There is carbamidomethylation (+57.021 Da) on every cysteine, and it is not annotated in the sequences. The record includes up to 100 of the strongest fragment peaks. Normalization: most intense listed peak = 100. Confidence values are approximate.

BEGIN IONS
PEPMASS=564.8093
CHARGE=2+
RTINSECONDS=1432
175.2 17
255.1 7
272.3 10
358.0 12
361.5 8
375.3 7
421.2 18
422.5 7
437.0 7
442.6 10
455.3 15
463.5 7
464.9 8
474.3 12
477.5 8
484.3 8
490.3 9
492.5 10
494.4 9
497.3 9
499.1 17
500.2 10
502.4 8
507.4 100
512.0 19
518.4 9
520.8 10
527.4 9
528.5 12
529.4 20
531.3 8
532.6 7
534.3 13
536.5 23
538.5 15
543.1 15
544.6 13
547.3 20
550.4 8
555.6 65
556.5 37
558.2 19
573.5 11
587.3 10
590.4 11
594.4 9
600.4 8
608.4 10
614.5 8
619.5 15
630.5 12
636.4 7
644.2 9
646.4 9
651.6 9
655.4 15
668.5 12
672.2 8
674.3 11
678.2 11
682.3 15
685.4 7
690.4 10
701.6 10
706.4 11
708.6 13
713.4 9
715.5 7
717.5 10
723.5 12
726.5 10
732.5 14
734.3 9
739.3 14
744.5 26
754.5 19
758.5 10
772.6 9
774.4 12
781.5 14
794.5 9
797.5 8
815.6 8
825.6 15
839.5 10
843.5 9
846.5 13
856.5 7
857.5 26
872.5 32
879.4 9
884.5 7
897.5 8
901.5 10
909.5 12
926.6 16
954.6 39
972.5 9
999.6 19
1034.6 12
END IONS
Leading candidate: DRLNGVVAER
Conf.: secure, 99%
Alternatives: nothing close
Modified residues: none | Elemental formula: C46H81N17O16 | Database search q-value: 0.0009 | Precursor neutral mass: 1127.604 Da
Annotated peaks:
175.2  y1
255.1  b2-NH3
272.3  b2
375.3  y3
474.3  y4
507.4  y9^2+
555.6  parent-H2O^2+
573.5  y5
630.5  y6
655.4  b6
744.5  y7
754.5  b7
797.5  a8
825.6  b8
839.5  y8-H2O
857.5  y8
954.6  b9

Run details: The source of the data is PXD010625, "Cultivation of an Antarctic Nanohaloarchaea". Sample conditions: run type: fraction series; organism: Candidatus Nanohaloarchaeum antarcticus with Halorubrum lacusprofundi (enrichment co-culture); material: cells (whole cell protein extract); extract: SDS-PAGE gel slice, in-gel trypsin digest; fraction: gel slice below 52 kDa. Protein digestion was performed with trypsin. Instrument | Orbitrap Fusion Lumos. Fragment tolerance: 0.5 m/z.